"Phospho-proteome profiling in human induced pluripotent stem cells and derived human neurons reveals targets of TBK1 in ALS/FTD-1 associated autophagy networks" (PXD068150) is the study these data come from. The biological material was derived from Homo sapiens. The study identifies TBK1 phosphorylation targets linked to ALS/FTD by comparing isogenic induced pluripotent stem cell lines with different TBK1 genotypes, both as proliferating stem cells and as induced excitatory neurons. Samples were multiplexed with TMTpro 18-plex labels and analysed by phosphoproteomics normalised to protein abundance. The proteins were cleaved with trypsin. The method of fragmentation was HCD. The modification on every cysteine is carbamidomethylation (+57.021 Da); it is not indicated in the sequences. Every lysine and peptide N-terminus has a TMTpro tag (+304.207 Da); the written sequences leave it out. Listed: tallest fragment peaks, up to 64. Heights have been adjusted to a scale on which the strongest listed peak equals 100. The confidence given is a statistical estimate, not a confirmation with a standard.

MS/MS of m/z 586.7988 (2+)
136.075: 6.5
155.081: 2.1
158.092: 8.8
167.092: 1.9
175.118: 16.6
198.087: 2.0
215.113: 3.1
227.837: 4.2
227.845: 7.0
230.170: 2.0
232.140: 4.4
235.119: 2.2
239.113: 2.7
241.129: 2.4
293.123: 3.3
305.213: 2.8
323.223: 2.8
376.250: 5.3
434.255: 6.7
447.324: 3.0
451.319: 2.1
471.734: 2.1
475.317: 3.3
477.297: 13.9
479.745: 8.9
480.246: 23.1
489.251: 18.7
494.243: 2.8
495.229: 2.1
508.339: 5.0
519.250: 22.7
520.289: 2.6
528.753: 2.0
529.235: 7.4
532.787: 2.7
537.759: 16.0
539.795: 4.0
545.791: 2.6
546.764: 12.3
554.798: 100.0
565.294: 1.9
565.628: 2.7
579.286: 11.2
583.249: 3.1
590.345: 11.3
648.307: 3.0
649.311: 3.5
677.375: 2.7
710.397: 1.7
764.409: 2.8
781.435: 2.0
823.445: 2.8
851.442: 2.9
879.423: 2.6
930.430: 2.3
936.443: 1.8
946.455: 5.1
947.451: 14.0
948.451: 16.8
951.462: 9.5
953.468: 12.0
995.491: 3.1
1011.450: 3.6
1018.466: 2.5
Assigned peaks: y1 +R at 175.12, y5 at 583.25, b1 +A at 376.25, b2 +V at 475.32, b3 +D at 590.35, b4 +S at 677.38, b5 +S at 764.41, b6 +S at 851.44, y1-NH3 at 158.09, y5-CH4SO at 519.25, a2 at 447.32, a6 at 823.45, precursor-CH4SO 2+ at 554.80, whole tag at 305.21
Call: AVDSSSM(ox)R, 0.90
Modified residues: oxidation on M7; Elemental formula: C40[13C]7H82N12[15N]2O18S; Calculated mass: 1171.5828 Da; Error: +0.2 ppm; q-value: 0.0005; Species: Homo sapiens; Measured neutral mass: 1171.583 Da